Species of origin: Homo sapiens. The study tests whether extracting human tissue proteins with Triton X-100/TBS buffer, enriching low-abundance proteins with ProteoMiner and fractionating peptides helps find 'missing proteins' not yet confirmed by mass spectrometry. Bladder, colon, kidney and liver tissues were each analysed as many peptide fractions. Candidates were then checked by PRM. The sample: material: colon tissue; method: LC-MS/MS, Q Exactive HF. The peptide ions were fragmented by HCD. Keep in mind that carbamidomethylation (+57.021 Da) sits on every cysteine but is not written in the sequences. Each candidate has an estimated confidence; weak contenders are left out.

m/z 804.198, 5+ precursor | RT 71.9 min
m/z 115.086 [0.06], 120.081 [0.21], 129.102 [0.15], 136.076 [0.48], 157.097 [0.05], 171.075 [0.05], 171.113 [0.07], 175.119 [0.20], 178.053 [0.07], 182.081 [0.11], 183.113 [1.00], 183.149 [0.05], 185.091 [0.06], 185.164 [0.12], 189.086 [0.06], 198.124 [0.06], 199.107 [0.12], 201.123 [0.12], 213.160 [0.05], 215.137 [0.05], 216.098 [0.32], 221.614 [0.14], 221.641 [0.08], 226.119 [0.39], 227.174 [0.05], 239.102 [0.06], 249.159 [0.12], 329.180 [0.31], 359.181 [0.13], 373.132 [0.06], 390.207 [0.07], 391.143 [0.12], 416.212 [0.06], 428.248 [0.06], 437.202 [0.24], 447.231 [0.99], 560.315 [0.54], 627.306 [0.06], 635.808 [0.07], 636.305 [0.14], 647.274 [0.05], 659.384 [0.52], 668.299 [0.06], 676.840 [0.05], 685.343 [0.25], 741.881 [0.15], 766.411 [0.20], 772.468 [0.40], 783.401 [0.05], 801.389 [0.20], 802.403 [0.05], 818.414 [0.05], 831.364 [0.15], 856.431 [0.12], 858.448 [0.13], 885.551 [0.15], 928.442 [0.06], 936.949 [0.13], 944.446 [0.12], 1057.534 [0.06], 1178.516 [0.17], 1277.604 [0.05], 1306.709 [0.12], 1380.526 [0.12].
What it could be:
* RVMDMLHSM(ox)GPDTVVITSSDLPSPQGSNYLIVLGSQR, probability 0.35
* RVMDM(ox)LHSMGPDTVVITSSDLPSPQGSNYLIVLGSQR, probability 0.30
* RVM(ox)DMLHSMGPDTVVITSSDLPSPQGSNYLIVLGSQR, probability 0.20
Protein match: Pyridoxal kinase (PDXK, O00764)
Neutral mass: 4015.954 Da
Assigned peaks (first sequence):
175.119: y1
390.207: y3
447.231: y4
560.315: y5
659.384: y6
772.468: y7
885.551: y8
1306.709: y12
766.411: y14^2
120.081: b2-NH3^2
391.143: int TSSD
647.274: int PQGSNY
136.076: immonium Y